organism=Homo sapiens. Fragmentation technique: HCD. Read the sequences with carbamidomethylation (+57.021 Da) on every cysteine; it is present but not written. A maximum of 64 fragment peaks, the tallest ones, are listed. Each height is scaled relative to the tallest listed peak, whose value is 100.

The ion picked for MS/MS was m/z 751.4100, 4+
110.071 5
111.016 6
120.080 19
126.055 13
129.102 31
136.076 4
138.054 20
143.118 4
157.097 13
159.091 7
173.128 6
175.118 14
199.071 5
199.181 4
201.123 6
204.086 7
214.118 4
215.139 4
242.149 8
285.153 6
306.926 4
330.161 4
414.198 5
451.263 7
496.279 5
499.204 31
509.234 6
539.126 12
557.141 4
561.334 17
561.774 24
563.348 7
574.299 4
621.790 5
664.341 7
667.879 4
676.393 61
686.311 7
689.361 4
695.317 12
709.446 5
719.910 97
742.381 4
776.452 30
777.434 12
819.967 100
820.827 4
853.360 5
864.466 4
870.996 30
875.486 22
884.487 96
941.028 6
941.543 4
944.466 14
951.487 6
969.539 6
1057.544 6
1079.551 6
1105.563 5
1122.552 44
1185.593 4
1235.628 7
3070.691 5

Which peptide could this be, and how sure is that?
[Carbamyl]-LQELHLSSNGLESLSPEFLRPVPQLR, probability 0.99

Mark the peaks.
110.071 is Imm-H | 120.080 is Imm-F | 129.102 is a1 | 157.097 is b1 | 173.128 is internal LS-CO | 175.118 is y1 | 201.123 is internal LS | 242.149 is internal QL | 285.153 is b2 | 414.198 is b3 | 451.263 is y11³⁺ | 561.774 is b10²⁺ | 563.348 is y9²⁺ | 664.341 is b5 | 667.879 is y11-NH3²⁺ | 676.393 is y11²⁺ | 719.910 is y12²⁺ | 776.452 is y13²⁺ | 819.967 is y14²⁺ | 864.466 is b7 | 875.486 is y15-H2O²⁺ | 884.487 is y15²⁺ | 941.028 is y16²⁺ | 951.487 is b8 | 969.539 is y17²⁺ | 1122.552 is b10 | 1235.628 is b11

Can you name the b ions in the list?
b1, b2, b3, b5, b7, b8, b10 and b11.

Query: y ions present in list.
y1, y9, y11, y12, y13, y14, y15, y16 and y17.

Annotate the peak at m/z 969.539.
The identity of the m/z 969.539 peak is y17²⁺: the last 17 residues (GLESLSPEFLRPVPQLR), charge 2+.

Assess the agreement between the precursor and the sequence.
Calculated m/z: 751.4069; error: +4.1 ppm.